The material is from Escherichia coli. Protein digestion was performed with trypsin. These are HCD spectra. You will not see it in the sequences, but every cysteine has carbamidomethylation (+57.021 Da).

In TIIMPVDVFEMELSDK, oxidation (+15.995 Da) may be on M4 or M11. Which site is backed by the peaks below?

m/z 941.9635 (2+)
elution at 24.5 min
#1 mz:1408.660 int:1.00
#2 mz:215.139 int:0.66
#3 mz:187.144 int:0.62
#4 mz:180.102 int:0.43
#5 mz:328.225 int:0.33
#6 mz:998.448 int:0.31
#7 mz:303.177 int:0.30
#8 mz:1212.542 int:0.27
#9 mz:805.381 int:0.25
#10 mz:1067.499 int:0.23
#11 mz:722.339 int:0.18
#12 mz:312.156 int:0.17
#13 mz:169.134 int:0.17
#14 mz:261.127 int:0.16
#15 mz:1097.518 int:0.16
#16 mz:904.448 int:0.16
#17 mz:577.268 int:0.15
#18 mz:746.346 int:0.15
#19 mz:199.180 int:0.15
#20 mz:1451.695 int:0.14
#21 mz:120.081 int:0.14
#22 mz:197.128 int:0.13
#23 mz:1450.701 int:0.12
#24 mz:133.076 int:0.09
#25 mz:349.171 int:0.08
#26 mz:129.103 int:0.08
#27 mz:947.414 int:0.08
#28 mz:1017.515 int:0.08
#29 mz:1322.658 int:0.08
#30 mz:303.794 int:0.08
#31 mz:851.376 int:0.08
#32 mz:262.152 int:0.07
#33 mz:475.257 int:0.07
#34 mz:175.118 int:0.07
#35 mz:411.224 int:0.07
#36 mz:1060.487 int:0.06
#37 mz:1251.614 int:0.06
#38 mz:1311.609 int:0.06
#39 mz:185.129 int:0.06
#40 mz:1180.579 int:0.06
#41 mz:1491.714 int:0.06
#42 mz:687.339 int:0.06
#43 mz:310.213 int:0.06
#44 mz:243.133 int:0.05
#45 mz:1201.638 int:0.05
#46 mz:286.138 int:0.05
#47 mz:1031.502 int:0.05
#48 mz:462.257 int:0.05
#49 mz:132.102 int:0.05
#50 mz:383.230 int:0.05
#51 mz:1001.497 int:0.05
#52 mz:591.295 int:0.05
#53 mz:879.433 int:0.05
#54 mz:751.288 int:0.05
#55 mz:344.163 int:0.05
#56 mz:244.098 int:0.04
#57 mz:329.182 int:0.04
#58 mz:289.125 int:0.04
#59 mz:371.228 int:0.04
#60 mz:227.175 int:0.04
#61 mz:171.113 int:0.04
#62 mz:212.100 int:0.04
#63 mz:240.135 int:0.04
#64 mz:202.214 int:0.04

The peptide is TIIM(ox)PVDVFEMELSDK, with the modification on M4. y8 at 998.448, y10 at 1212.542 and y12 at 1408.660 will fit M4 but will not fit M11.

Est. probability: 0.99
Fragment assignments: [(349.171, "y3 +SDK"), (462.257, "y4 +L"), (591.295, "y5 +E"), (722.339, "y6 +M"), (851.376, "y7 +E"), (998.448, "y8 +F"), (1097.518, "y9 +V"), (1212.542, "y10 +D"), (1311.609, "y11 +V"), (1408.660, "y12 +P"), (215.139, "b2 +TI"), (328.225, "b3 +I"), (475.257, "b4 +M(ox)"), (129.103, "y1-18"), (197.128, "b2-18"), (310.213, "b3-18"), (187.144, "a2"), (199.180, "int II-28"), (227.175, "int II"), (243.133, "int EL"), (261.127, "int IM(ox)"), (312.156, "int PVD"), (344.163, "int M(ox)PV"), (411.224, "int PVDV"), (120.081, "immonium F")]